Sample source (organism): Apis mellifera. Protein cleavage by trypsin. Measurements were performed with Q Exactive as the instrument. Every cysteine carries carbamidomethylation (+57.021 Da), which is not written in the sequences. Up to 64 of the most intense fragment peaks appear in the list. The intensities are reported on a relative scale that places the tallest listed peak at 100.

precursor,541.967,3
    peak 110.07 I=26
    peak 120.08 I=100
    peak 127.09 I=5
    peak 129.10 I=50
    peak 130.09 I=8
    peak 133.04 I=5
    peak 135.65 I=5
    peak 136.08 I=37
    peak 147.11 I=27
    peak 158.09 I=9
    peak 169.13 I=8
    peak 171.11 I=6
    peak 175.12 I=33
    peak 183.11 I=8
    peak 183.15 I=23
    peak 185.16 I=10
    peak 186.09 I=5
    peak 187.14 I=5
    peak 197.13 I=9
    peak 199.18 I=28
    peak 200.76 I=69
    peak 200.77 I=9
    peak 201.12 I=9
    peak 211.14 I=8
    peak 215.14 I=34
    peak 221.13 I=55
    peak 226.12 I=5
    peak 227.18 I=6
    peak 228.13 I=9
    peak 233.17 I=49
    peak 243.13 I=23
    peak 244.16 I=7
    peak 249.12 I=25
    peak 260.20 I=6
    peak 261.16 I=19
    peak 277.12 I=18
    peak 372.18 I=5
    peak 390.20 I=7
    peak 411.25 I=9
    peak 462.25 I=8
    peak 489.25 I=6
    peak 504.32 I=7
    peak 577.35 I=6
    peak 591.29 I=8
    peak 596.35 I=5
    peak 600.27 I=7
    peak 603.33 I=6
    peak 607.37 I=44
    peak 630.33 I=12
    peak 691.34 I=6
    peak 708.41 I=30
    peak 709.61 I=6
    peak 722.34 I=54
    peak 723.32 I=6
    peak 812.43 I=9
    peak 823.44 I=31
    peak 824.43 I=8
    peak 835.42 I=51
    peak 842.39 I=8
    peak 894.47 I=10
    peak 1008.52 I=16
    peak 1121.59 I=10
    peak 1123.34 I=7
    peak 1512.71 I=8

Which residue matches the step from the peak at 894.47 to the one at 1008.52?
With a residue mass of 114.04, asparagine (N) matches the gap of 114.05.

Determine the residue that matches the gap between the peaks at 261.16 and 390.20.
Between the peaks lies a gap of 129.04, matching glutamate (E), for which the residue mass is 129.04.

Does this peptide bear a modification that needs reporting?
No, none.

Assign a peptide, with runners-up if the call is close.
- LFEILNADTPVHVR (confidence 0.99)

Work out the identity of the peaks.
110.07 immonium H | 120.08 immonium F | 158.09 y1-NH3 | 175.12 y1 | 233.17 a2 | 261.16 b2 | 390.20 b3 | 411.25 y3 | 607.37 y5 | 708.41 y6 | 823.44 y7 | 894.47 y8 | 1008.52 y9 | 1121.59 y10

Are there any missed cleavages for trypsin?
No site was missed.

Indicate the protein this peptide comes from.
Importin-4 (LOC412817, A0A7M7R607), residues 484 to 497.

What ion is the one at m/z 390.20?
It is b3 at m/z 390.20: the first 3 residues (LFE), charge 1+.

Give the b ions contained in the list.
b2 and b3.